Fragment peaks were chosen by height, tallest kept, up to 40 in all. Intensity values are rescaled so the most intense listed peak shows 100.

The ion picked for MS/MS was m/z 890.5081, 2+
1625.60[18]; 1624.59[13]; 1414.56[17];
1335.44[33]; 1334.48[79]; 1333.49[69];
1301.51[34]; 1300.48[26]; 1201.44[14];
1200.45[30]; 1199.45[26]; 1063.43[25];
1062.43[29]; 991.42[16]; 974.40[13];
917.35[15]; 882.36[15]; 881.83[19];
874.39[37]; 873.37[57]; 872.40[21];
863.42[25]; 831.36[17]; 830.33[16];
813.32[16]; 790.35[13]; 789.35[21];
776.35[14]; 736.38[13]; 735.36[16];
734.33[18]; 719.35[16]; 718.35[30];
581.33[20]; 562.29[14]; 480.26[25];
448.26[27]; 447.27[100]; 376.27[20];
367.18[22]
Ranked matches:
* (tmt)-HLTHAQSTLDAK(tmt) (99%)
Modified residues: a TMT 6/10/11-plex tag on the N-terminus and a TMT 6/10/11-plex tag on K12
Formula: C72[13C]8H132N20[15N]2O23
Mass error: -1.6 ppm
Backbone bonds with an ion: 10 of 11
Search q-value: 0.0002
Source protein: 3-beta-hydroxysteroid-Delta(8),Delta(7)-isomerase (EBP, Q15125)
Protein's organism: Homo sapiens
Order taken from the database: T8-L9
Annotation:
376.27 → y1
447.27 → y2
562.29 → y3
776.35 → y5
863.42 → y6
991.42 → y7
1062.43 → y8
1199.45 → y9
367.18 → b1
480.26 → b2
581.33 → b3
718.35 → b4
789.35 → b5
917.35 → b6
1333.49 → b10
974.40 → y7-NH3
448.26 → y2 M+1
719.35 → b4 M+1
790.35 → b5 M+1

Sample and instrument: Species in the dataset: Homo sapiens and Bos taurus. The peptides result from digestion with trypsin. These are CID spectra acquired on Orbitrap Fusion Lumos. Fragment tolerance: 0.5 m/z.